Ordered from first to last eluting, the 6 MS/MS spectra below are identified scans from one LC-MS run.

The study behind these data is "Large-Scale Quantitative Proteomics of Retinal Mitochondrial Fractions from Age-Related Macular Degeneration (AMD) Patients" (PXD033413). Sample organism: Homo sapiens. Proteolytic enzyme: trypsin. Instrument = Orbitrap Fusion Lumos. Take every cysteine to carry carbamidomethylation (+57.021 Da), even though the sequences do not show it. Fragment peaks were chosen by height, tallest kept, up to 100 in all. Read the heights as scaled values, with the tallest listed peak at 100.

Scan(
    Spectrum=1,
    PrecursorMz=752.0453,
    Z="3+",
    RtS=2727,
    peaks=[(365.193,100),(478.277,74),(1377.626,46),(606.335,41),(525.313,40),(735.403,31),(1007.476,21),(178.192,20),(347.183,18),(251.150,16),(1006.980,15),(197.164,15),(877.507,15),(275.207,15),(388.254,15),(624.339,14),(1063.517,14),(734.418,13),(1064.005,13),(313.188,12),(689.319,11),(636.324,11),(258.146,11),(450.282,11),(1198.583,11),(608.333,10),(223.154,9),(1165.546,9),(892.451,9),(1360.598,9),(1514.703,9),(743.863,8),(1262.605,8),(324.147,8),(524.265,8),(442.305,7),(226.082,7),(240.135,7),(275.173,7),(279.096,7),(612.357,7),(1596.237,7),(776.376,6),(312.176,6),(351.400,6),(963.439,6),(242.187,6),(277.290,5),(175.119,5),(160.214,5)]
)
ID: KLALQWHPDNFQNEEEKK (0.90)
Molecular formula: C101H152N28O31
Source protein: DnaJ homolog subfamily C member 3 (DNAJC3, Q13217)
Labelled peaks:
242.187: b(2)
258.146: y(4)-H2O++
275.207: y(2)
313.188: int. ALQ
689.319: y(11)++
776.376: y(6)
877.507: b(7)
1006.980: y(16)++
1007.476: y(16)++ M+1
1063.517: y(17)++
1165.546: y(9)
1360.598: y(11)-NH3
1377.626: y(11)
1514.703: y(12)

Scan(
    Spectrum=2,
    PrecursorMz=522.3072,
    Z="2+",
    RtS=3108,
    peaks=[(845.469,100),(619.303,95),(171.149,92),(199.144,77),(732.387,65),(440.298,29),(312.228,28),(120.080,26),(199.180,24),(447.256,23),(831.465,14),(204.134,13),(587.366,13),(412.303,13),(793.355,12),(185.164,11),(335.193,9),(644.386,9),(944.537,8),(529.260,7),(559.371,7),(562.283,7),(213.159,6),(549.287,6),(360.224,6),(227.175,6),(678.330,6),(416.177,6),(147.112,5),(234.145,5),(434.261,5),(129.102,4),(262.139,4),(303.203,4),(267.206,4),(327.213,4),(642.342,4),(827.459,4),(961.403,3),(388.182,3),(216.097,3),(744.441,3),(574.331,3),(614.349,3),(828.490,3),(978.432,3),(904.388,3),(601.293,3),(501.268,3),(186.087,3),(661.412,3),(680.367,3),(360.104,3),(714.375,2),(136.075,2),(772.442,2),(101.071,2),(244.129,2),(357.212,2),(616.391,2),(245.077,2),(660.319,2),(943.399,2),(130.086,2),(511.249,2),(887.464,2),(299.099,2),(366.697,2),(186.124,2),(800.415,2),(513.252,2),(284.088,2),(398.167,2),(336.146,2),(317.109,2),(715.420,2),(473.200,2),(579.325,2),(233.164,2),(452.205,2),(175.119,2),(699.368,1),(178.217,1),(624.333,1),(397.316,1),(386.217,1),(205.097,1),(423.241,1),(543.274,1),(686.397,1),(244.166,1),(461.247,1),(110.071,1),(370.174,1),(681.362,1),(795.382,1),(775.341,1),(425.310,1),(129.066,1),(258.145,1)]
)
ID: VVLIGDSGVGK (0.99)
Molecular formula: C46H82N12O15
Labelled peaks:
129.102: y(1)-H2O
130.086: y(1)-NH3
147.112: y(1)
171.149: a(2)
185.164: int. VL-CO
186.124: y(2)-H2O
199.144: b(2)
199.180: int. LI-CO
204.134: y(2)
213.159: int. VL
227.175: int. LI
244.129: int. SGV
303.203: y(3)
312.228: b(3)
317.109: int. GDSG
360.224: y(4)
366.697: y(8)++
397.316: a(4)
423.241: y(9)++
425.310: b(4)
447.256: y(5)
562.283: y(6)
601.293: y(7)-H2O
619.303: y(7)
714.375: y(8)-H2O
732.387: y(8)
827.459: y(9)-H2O
845.469: y(9)
944.537: y(10)

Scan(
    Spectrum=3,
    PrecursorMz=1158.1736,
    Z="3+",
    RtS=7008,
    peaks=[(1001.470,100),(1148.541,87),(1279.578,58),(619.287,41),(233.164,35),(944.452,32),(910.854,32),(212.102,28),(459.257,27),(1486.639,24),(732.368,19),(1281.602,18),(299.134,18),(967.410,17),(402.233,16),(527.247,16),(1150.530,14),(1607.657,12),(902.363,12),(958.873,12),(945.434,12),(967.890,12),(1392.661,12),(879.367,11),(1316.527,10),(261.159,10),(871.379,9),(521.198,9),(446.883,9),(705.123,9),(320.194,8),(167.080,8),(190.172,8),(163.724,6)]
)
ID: LFPNSLDQTDM[Oxidation]HGDSEYNIMFGPDICGPGTK (0.90)
Molecular formula: C149H222N38O52S3
Source protein: Calreticulin (CALR, P27797)
Labelled peaks:
212.102: int. PN
233.164: a(2)
261.159: b(2)
299.134: int. PNS
402.233: y(4)
459.257: y(5)
527.247: int. PNSLD
619.287: y(6)
732.368: y(7)
902.363: b(16)++
944.452: y(9)
1001.470: y(10)
1148.541: y(11)
1279.578: y(12)
1392.661: y(13)

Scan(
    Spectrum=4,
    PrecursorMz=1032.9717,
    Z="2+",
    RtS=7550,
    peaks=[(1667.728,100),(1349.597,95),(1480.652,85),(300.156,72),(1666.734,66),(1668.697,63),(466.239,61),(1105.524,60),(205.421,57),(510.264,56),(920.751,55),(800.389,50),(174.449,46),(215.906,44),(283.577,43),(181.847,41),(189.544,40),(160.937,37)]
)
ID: VAEVWMDEYAEYIYQR (0.90)
Molecular formula: C95H133N21O29S
Source protein: Polypeptide N-acetylgalactosaminyltransferase 10 (GALNT10, Q86SR1)
Labelled peaks:
300.156: b(3)
466.239: y(3)
1105.524: y(8)
1349.597: y(10)
1480.652: y(11)
1666.734: y(12)
1667.728: y(12) M+1

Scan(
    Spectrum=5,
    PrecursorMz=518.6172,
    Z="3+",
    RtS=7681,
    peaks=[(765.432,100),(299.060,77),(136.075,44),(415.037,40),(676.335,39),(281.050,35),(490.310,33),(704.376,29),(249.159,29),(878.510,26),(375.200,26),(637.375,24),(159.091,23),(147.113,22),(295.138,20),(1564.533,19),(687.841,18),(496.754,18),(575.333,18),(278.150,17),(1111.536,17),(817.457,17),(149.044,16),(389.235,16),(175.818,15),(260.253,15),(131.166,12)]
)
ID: LYSPSQIGAFVLMK (0.90)
Molecular formula: C73H116N16O19S
Source protein: Stress-70 protein, mitochondrial (HSPA9, P38646)
Labelled peaks:
136.075: imm Y
147.113: y(1)
249.159: a(2)
278.150: y(2)
375.200: int. GAFV
490.310: y(4)
637.375: y(5)
676.335: b(6)
765.432: y(7)
878.510: y(8)

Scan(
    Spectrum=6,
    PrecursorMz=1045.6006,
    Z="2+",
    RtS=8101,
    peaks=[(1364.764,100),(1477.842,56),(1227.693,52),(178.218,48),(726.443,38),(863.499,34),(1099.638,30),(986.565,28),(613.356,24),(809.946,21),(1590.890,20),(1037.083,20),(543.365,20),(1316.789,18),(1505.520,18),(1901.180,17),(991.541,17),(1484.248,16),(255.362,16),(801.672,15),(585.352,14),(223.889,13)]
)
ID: KLEEIIHQITNVEALIAR (0.90)
Molecular formula: C93H160N26O28
Source protein: Rab3 GTPase-activating protein catalytic subunit (RAB3GAP1, Q15042)
Labelled peaks:
543.365: y(5)
613.356: b(5)
726.443: b(6)
809.946: b(14)++
863.499: b(7)
986.565: y(9)
991.541: b(8)
1037.083: precursor-NH3++
1099.638: y(10)
1227.693: y(11)
1364.764: y(12)
1477.842: y(13)